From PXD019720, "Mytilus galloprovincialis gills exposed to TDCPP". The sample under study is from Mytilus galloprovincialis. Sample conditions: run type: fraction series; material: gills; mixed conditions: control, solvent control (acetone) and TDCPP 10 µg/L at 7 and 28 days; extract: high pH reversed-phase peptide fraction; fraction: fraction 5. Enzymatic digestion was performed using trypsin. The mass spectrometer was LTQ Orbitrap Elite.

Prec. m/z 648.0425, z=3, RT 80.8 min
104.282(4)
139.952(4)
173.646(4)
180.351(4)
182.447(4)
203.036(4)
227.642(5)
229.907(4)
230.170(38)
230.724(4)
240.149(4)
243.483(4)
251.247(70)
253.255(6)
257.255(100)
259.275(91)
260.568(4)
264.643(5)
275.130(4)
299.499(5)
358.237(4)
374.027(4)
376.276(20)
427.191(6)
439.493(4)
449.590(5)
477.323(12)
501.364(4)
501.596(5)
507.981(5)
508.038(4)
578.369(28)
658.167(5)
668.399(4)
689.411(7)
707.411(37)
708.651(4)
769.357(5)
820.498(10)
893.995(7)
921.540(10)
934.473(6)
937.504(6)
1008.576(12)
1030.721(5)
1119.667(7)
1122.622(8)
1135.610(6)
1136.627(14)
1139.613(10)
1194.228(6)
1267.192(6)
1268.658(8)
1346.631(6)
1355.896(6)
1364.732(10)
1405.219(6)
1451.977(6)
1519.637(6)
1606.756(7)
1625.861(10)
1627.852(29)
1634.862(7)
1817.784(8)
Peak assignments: [(376.276, "y1 +K(tmt)"), (477.323, "y2 +T"), (578.369, "y3 +T"), (707.411, "y4 +E"), (820.498, "y5 +I"), (921.540, "y6 +T"), (1008.576, "y7 +S"), (1139.613, "y8 +M"), (1268.658, "y9 +E"), (1122.622, "b6"), (1364.732, "b8 +IE"), (230.170, "intact tag")]
Putative peptide: (tmt)-SK(tmt)EMSTIETTK(tmt)
Assignment confidence: confident, 99%
Molecular formula: C75[13C]12H151N16[15N]3O27S
Protein: Major vault protein (MGAL_10B062589, A0A8B6C847)
Protein positions: 775-785
Measured neutral mass: 1941.106 Da